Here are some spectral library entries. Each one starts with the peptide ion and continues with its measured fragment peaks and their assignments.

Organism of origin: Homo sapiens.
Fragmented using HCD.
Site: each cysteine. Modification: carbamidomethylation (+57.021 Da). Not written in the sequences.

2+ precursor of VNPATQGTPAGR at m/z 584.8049
129.1026 1
169.0968 3 internal-PA
197.0918 2 b2-NH3
214.1186 11 b2
240.1315 1
265.3717 1
270.1445 2 internal-PAT
284.0071 3
313.0243 2
316.0438 1
323.4815 1
382.2083 2 b4
400.2270 8 y4
403.8085 2
454.9722 8
455.9615 1
469.2457 17 y10-H2O++
471.2398 2
478.2503 100 y10++
479.9631 2
492.9749 1
494.9500 2
495.9972 2
496.9915 13
501.2781 2 y5
506.9821 2
507.9772 2
509.9945 2
534.6167 12
534.9529 5
535.2715 8 y11++
543.2902 6
543.6206 4
543.9615 2
549.2921 50
549.6253 41
549.9606 26
558.3016 11 y6
559.2976 2
575.7975 8 parent-H2O++
576.2897 8 parent-NH3++
578.2673 6
580.7850 2
593.8156 1
686.3588 10 y7
753.3583 1
754.3538 2
787.4009 13 y8
858.4435 3 y9
937.4732 2 b10
955.4907 15 y10
P(correct): 99%

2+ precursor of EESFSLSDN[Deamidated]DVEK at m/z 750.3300
111.3517 3
114.0970 3
120.0821 86 immonium F
129.1037 18 y1-H2O
130.0875 7 y1-NH3
131.1938 3
136.0764 6
147.1140 26 y1
160.0455 3
167.0827 7
169.6827 4
173.1304 5 internal-SL-CO
175.1202 18
183.1496 4
185.3177 4
187.0741 5
189.1028 5
195.0779 10
196.9650 3
201.1251 8 internal-SL
203.1194 8
207.1147 40 internal-SF-CO
212.1039 6
213.0879 28
217.1002 7 internal-SF-H2O
226.1568 5
231.0654 5
231.0999 40 a2
235.1093 19 internal-SF
240.0990 5
240.1350 5
241.0842 65 b2-H2O
244.1430 4
244.1677 21
251.1229 8
258.1461 7 y2-H2O
259.0941 30 b2
268.1302 4
276.1572 10 y2
284.0105 6
288.2079 5
289.1634 23
300.1217 9
304.1309 21 internal-SFS-H2O
310.1051 11
311.1405 6
313.0276 6
316.0978 6
322.1426 21 internal-SFS
328.1166 56 b3-H2O
329.1159 6
346.1255 11 b3
352.1143 6
369.1429 5
375.2262 32 y3
402.2494 23
427.1496 9
429.1806 10
433.1221 9 internal-SDN[Deamidated]D
433.1771 6
447.1912 19
457.1732 5
475.1896 5 b4-H2O
476.1391 6
490.2528 50 y4
515.3316 11
544.2080 21
562.2199 20 b5-H2O
605.2788 49 y5
625.2166 5
630.3641 8
720.3102 23 y6
721.3043 8
733.2512 6
807.3431 100 y7
809.3608 10
896.9362 6
920.4312 45 y8
1007.4591 70 y9
1154.5354 18 y10
1222.5835 8
1241.5649 7 y11
1242.5734 26
P(correct): 99%

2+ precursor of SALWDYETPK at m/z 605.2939
120.0808 5
129.1022 13 y1-H2O
130.0652 4
130.0863 5 y1-NH3
131.0815 32 a2
132.0804 6
136.0756 10 immonium Y
141.1021 17
147.1127 10 y1
157.0968 2
157.1332 4 internal-AL-CO
159.0760 35 b2
159.0911 39 immonium W
169.0971 4
170.0602 3
172.1157 2
175.1196 3
184.1075 2
185.0920 3
185.1285 3 internal-AL
187.0865 7
195.0765 3
199.1799 4
212.1027 7
213.0866 2
217.1367 10
226.1547 9 y2-H2O
227.1385 11 y2-NH3
227.1747 2
228.1350 2
244.1654 52 y2
245.1316 4
249.0866 5
251.1027 5 internal-DY-CO
254.1493 2 b3-H2O
257.1603 2
258.1456 3
266.1116 5
272.1593 11 b3
272.1740 11 internal-LW-CO
275.1703 4
278.1503 5
279.0971 5 internal-DY
283.1397 5
285.0873 3
292.1284 2
293.1111 3 internal-YE
300.1697 13 internal-LW
301.1875 5
302.1131 7 internal-WD
345.2130 24 y3
376.1511 2 internal-YET-H2O
394.1602 4 internal-YET
408.1399 6 internal-DYE
415.1974 7 internal-LWD
430.2433 3 a4
438.2349 8
440.2801 15
456.2462 5 y4-H2O
458.2393 6 b4
461.2018 10 y7-NH3++
465.1750 4 internal-WDY
469.7173 2 y7++
474.2554 7 y4
491.1750 3
509.1868 5 internal-DYET
547.3045 2
551.3141 3
552.2984 2
586.3438 3
594.2214 3 internal-WDYE
619.3090 6 y5-H2O
623.2842 3
627.3569 2
637.3187 35 y5
658.3919 3
677.2565 6
678.2513 2
695.2675 6
698.3901 6
708.3136 3
711.3913 3
722.3597 2
731.4016 3
734.3374 10 y6-H2O
752.3449 96 y6
756.4500 3
809.4257 4
818.4328 5
826.4407 6
854.5125 4
920.4120 9 y7-H2O
925.5139 10
938.4242 100 y7
965.5015 6
996.5500 3
997.5715 2
1025.4601 3
1033.5013 2 y8-H2O
1051.5088 21 y8
P(correct): 99%

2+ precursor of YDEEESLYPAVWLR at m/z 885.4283
110.0721 6
120.0816 7
129.1030 6
130.0871 2
136.0763 23 immonium Y
147.1135 3
159.0925 3 immonium W
175.1198 7 y1
201.1238 2 internal-SL
217.0825 3 internal-ES
227.1036 3
230.1140 2
233.0926 3
241.0826 7 internal-EE-H2O
243.1343 3
245.0779 8 internal-DE
251.1040 7 a2
259.0937 12 internal-EE
261.1576 2
262.1410 2
279.0986 20 b2
288.2040 4 y2
312.1560 2
313.0269 3
328.1154 3 internal-EES-H2O
329.1503 3
346.1260 2 internal-EES
348.1237 11
356.1098 3 internal-DEE-H2O
370.1248 3 internal-EEE-H2O
372.1891 2
374.1217 9 internal-DEE
380.1470 2 a3
388.1364 6 internal-EEE
390.1313 3 b3-H2O
390.2042 4
408.1414 14 b3
410.1678 2
428.1801 4
439.1477 3
457.1577 3
457.2580 2 y3-NH3
474.2845 18 y3
485.1546 2
491.1795 2
495.1918 2
499.2531 2
503.1625 5 internal-DEEE
509.1895 2 a4
519.1714 4 b4-H2O
527.2482 5
537.1852 10 b4
552.2310 2
570.2433 2
572.1874 2
573.3523 4 y4
590.2476 2
644.3964 3 y5
648.2184 2 b5-H2O
666.2262 4 b5
685.2716 3
719.2904 3
724.4191 3 y6-NH3
734.2953 2
735.2441 4 b6-H2O
741.4435 100 y6
753.2665 2 b6
768.3918 3
791.3977 2
791.7273 3
792.0609 2
794.3935 2
797.4004 11
797.7338 11
798.0667 11
803.4049 2
817.9564 2
848.3271 4 b7-H2O
866.3340 3
878.4313 2
887.4720 3
904.5072 68 y7
919.4396 2
990.4773 3
1001.4838 2
1009.4836 2
1017.5922 21 y8
1019.6133 4
1029.4058 2 b8
1055.5090 3
1098.5408 3
1104.6248 40 y9
1129.5962 3
1137.5428 3
1198.6378 2
1199.6355 2
1233.6697 21 y10
1362.7100 8 y11
1491.7490 3 y12
1492.7634 3 y12 13C
P(correct): 99%

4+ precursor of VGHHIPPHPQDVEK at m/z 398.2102
122.0715 14
129.1026 57 a2
130.0866 52 y1-NH3
138.0662 15
147.1131 56 y1
155.0929 8
157.0974 5 b2
164.1183 5
166.0614 14
167.0930 29 internal-GH-CO
178.0611 28
178.1341 8
195.0878 85 internal-GH
195.1137 8 internal-PP
199.0739 5
207.1242 26 internal-PH-CO
212.1398 27
216.1104 7 b4++
223.1558 75 internal-HI-CO
226.1189 28 internal-PQ
229.1186 5 internal-VE
235.1187 52 internal-PH
240.1347 7
244.0930 6 internal-QD
247.1308 5 internal-HH-CO
251.1503 58 internal-HI
258.0979 5
258.1453 24 y2-H2O
258.6560 60
271.6452 7
272.6532 9 b5++
275.1242 13 internal-HH
276.1529 23 y2
294.1560 45 b3
299.1601 5
304.1485 5
304.1792 13
307.1817 5
314.1358 68
320.1733 4
321.1802 14 b6++
322.1514 5
332.1413 30
332.1800 5
336.6572 6
341.1454 50 internal-PQD
345.1705 4
349.5121 5 y9+++
349.6722 13 y6-NH3++
357.1854 7
357.6920 4
358.1854 82 y6++
362.2174 5
370.1990 8
372.1964 6
375.2267 31 y3
388.2074 7 internal-HHI
403.2205 57 a4
410.1930 14
412.2188 15
417.2350 8
417.7079 5 y7-H2O++
426.7154 41 y7++
428.2135 5
431.2153 67 b4
432.8965 6 y11+++
440.2136 25 internal-PQDV
445.2307 24 internal-GHHI
475.2417 15 y8++
478.2042 7 internal-HPQD
485.9079 31
490.2529 20 y4
497.5896 15 y13+++
497.9243 17 y13+++ 13C
516.3086 5 a5
523.7682 87 y9++
526.2856 6 b5-H2O
541.2568 8
544.2961 30 b5
559.2728 7
569.2512 11
601.2888 17 y5-NH3
608.3049 15 b11++
618.3101 19 y5
636.3301 5
641.3468 6 b6
672.3100 41 internal-PPHPQD
688.8441 5
706.3254 5
715.3623 100 y6
771.3792 8
834.4061 7 y7-H2O
852.4153 8 y7
872.4371 5
900.4236 17
949.4704 6 y8
996.1579 5
1046.5271 37 y9
1078.4937 5
1567.4003 5
P(correct): 99%